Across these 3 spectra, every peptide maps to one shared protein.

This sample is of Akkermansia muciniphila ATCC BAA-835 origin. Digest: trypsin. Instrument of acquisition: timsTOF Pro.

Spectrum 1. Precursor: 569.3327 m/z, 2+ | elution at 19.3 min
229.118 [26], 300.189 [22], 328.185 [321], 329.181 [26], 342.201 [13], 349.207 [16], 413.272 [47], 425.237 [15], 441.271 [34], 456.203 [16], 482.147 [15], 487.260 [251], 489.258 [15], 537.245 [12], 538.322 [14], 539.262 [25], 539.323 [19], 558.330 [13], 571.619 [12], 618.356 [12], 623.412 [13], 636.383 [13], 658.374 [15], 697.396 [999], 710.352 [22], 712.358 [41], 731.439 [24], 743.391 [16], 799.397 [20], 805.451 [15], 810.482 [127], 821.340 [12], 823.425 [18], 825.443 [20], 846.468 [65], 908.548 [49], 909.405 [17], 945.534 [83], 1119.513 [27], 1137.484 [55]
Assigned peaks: 487.260 y4 | 697.396 y6 | 349.207 y6^2 | 810.482 y7 | 229.118 b2 | 328.185 b3 | 441.271 b4 | 538.322 b5 | 945.534 b9-H2O | 300.189 a3 | 413.272 a4 | 425.237 int(DVLP)
Top candidate: LDVLPIPTNR
Estimated probability: 99%
Other candidates: none in contention

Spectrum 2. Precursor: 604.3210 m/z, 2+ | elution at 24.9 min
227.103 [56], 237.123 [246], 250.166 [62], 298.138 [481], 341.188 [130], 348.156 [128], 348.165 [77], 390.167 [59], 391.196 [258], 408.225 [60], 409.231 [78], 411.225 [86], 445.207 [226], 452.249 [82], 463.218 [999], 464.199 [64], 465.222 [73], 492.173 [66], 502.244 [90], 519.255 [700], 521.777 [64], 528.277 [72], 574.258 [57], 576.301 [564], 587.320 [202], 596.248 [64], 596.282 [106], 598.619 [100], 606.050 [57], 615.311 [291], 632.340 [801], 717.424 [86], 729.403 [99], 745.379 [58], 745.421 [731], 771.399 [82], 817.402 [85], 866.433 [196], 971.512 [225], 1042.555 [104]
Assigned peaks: 237.123 y2 | 463.218 y4 | 576.301 y5 | 391.196 b3 | 519.255 b4 | 632.340 b5 | 745.421 b6 | 971.512 b8 | 1042.555 b9 | 348.156 y3-H2O | 445.207 y4-H2O | 615.311 b5-NH3 | 717.424 a6 | 227.103 int(PE) | 298.138 int(PEA) | 411.225 int(LPEA)
Top candidate: YLNQILPEAF
Estimated probability: 99%
Other candidates: none in contention

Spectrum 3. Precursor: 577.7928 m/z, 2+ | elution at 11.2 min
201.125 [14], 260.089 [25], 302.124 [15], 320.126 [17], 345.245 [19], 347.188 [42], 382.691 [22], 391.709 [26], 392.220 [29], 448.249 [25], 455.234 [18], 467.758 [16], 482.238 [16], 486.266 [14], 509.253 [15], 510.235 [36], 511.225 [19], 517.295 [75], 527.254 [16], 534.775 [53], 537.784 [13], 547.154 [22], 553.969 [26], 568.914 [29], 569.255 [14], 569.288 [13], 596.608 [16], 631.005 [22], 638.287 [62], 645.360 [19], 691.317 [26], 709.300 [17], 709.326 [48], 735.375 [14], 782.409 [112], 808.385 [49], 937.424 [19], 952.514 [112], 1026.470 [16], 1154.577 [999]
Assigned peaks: 347.188 y3 | 517.295 y5 | 645.360 y6 | 782.409 y7 | 391.709 y7^2 | 448.249 y8^2 | 952.514 y9 | 260.089 b3 | 510.235 b5 | 638.287 b6 | 709.326 b7 | 808.385 b8 | 937.424 b9 | 201.125 y2-NH3 | 467.758 y9-H2O^2 | 691.317 b7-H2O | 569.288 prec-NH3^2 | 1154.577 prec
Top candidate: SDGLHQAVEAK
Estimated probability: 99%
Other candidates: none in contention

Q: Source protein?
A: Protein translocase subunit SecA (secA, B2UPV6).

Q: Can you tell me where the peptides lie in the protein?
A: YLNQILPEAF (128-137), SDGLHQAVEAK (523-533), LDVLPIPTNR (580-589).

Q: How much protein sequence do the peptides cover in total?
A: The peptides include 31 of the 1117 residues of the protein (3%).